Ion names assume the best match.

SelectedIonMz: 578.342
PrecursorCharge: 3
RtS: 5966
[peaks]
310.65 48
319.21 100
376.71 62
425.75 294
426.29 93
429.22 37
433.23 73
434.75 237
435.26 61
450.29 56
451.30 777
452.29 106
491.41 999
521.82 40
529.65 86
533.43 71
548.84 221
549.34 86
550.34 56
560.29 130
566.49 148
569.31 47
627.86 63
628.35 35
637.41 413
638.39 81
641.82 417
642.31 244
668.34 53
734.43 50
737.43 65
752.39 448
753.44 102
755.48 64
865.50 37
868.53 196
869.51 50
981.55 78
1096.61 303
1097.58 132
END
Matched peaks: 319.21 is y2++; 376.71 is y3++; 425.75 is b5-H2O++; 434.75 is b5++; 451.30 is y1; 452.29 is y1 13C; 491.41 is b6++; 533.43 is y6++; 548.84 is b7++; 637.41 is y2; 638.39 is y2 13C; 641.82 is b8++; 668.34 is b3; 734.43 is y3-H2O; 737.43 is b4-H2O; 752.39 is y3; 753.44 is y3 13C; 755.48 is b4; 865.50 is y4; 868.53 is b5; 869.51 is b5 13C; 981.55 is b6; 1096.61 is b7; 1097.58 is b7 13C
Best hit: (tmtpro)-SYLSLLDWK(tmtpro)
Confidence: 0.99
Other candidates: n/a
Modifications: a TMTpro tag on the N-terminus and a TMTpro tag on K9
Chemical formula: C70[13C]14H131N13[15N]4O21
Theoretical neutral mass: 1732.0057 Da
Order not fixed by the main ion series: S1-L3

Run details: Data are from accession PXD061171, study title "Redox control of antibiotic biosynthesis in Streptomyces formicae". The origin of the sample is Streptomyces formicae. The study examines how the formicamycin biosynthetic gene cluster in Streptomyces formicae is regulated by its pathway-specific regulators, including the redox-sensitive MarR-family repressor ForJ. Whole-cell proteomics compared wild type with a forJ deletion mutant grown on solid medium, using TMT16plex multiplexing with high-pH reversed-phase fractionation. Conditions of this sample: material: whole-cell biomass; medium: SFM agar; time: 5 days growth. Digestion: trypsin. Note that the data were acquired on Orbitrap Eclipse with CID fragmentation. Fragment m/z values are accurate only to about 0.5.